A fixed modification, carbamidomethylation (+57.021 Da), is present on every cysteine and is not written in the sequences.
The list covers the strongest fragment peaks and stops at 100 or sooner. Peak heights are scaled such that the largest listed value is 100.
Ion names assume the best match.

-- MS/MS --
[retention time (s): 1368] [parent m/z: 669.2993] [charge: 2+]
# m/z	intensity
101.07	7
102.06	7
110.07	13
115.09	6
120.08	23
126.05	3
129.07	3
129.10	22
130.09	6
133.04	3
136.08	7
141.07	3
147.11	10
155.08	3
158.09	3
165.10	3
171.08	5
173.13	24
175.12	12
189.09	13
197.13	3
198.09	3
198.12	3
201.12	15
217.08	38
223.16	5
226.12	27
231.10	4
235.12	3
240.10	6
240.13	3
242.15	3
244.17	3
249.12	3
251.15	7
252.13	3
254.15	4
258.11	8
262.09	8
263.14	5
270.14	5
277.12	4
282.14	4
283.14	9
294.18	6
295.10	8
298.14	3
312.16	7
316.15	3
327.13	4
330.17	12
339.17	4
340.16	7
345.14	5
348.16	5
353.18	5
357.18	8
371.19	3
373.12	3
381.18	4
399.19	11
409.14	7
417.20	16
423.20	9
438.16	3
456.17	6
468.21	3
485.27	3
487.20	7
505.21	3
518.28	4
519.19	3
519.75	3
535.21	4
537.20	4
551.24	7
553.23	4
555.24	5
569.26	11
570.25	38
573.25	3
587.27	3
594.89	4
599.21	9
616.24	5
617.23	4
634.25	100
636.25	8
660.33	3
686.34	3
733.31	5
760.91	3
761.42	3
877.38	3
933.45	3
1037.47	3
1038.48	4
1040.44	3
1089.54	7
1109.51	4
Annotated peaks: [(295.10, "y2"), (409.14, "y4"), (634.25, "y6"), (733.31, "y7"), (217.08, "b2"), (330.17, "b3"), (417.20, "b4"), (231.10, "y2-CH4SO"), (345.14, "y4-CH4SO"), (519.19, "y5-H2O"), (570.25, "y6-CH4SO"), (616.24, "y6-H2O"), (617.23, "y6-NH3"), (312.16, "b3-H2O"), (399.19, "b4-H2O"), (587.27, "b6-H2O"), (686.34, "b7-H2O"), (189.09, "a2"), (262.09, "int(GGM(ox))"), (283.14, "int(PQG)"), (340.16, "int(PQGG)"), (487.20, "int(PQGGM(ox))"), (101.07, "imm. Q"), (102.06, "imm. E")]
Peptide candidates: {"SEISSTVPQGGM(ox)E": "99%"}
Formula: C53H88N14O24S
Mass error: +1.8 ppm
Intensity explained: 43%
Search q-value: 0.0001
Species: Homo sapiens
Precursor neutral mass: 1336.584 Da

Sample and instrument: Sampled organism(s): Homo sapiens. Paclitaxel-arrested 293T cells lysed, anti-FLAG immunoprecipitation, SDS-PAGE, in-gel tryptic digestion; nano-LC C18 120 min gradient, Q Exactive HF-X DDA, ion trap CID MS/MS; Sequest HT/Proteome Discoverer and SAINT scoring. Sample details: strain: HEK293T; material: cells; treatment: paclitaxel (mitotic arrest); time: mitosis; medium: DMEM with 10% fetal bovine serum; extract: anti-FLAG immunoprecipitation, in-gel digest. Protease: trypsin. Spectra were acquired by HCD fragmentation.